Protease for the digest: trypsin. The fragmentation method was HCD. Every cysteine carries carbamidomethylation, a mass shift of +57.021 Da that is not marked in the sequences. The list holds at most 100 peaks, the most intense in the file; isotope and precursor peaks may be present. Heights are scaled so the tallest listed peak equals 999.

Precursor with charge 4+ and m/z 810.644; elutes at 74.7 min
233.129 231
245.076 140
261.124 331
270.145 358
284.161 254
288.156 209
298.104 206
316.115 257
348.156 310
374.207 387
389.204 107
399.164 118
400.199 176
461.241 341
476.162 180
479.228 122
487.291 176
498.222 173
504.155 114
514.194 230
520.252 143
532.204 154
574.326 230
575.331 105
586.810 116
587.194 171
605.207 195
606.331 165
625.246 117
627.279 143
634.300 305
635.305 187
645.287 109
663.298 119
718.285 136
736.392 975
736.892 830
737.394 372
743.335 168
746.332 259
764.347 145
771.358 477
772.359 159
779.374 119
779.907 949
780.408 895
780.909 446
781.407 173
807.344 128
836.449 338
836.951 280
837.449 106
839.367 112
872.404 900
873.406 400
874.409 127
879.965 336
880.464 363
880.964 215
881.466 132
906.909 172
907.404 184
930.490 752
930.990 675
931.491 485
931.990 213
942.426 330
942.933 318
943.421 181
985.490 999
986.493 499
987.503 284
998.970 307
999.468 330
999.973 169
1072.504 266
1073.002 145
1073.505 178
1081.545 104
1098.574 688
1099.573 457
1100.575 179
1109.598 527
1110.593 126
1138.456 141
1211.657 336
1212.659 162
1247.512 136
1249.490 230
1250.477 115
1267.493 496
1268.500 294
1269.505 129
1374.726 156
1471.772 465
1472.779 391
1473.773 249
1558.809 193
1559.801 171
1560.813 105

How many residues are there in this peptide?
Number of residues: 29.

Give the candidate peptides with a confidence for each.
{"EGEFSLTGSDDEITSISPYLIITHNCNVK": 0.99}

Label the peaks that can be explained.
985.490 y8; 736.392 y12²⁺; 779.907 y13²⁺; 872.404 y7; 780.408 y13²⁺ iso1; 736.892 y12²⁺ iso1; 930.490 y16²⁺; 1098.574 y9; 930.990 y16²⁺ iso1; 986.493 y8 iso1; 1267.493 b12; 931.491 y16²⁺ iso2; 771.358 y6; 1471.772 y12; 1099.573 y9 iso1; 780.909 y13²⁺ iso2; 873.406 y7 iso1; 1472.779 y12 iso1; 374.207 PYL internal; 737.394 y12²⁺ iso2; 880.464 y15²⁺ iso1; 270.145 SIS-H2O internal; 461.241 ISPY internal; 836.449 y14²⁺; 879.965 y15²⁺; 1211.657 y10; 261.124 PY internal; 348.156 SPY internal; 634.300 y5; 1268.500 b12 iso1; 987.503 y8 iso2; 836.951 y14²⁺ iso1; 746.332 b7-H2O; 316.115 b3; 1473.773 y12 iso2; 233.129 PY-CO internal; 1249.490 b12-H2O; 880.964 y15²⁺ iso2; 931.990 y16²⁺ iso3; 288.156 SIS internal; 298.104 b3-H2O; 1558.809 y13; 635.305 a6; 1100.575 y9 iso2; 487.291 PYLI internal; 781.407 y13²⁺ iso3; 1559.801 y13 iso1; 606.331 y10²⁺; 1212.659 y10 iso1; 772.359 y6 iso1; 1374.726 y11; 532.204 b5-H2O; 764.347 b7; 520.252 y4; 1138.456 b11; 245.076 DE internal; 881.466 y15²⁺ iso3; 1269.505 b12 iso2; 874.409 y7 iso2; 663.298 b6; 645.287 b6-H2O; 389.204 TSIS internal; 837.449 y14²⁺ iso2; 1560.813 y13 iso2; 1081.545 y9-NH3

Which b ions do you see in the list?
b3, b6, b7, b11 and b12.

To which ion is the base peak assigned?
Peak at m/z 985.490, assigned y8: the last 8 residues (ITHNCNVK), charge 1+.

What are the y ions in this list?
y4, y5, y6, y7, y8, y9, y10, y11, y12, y13, y14, y15 and y16.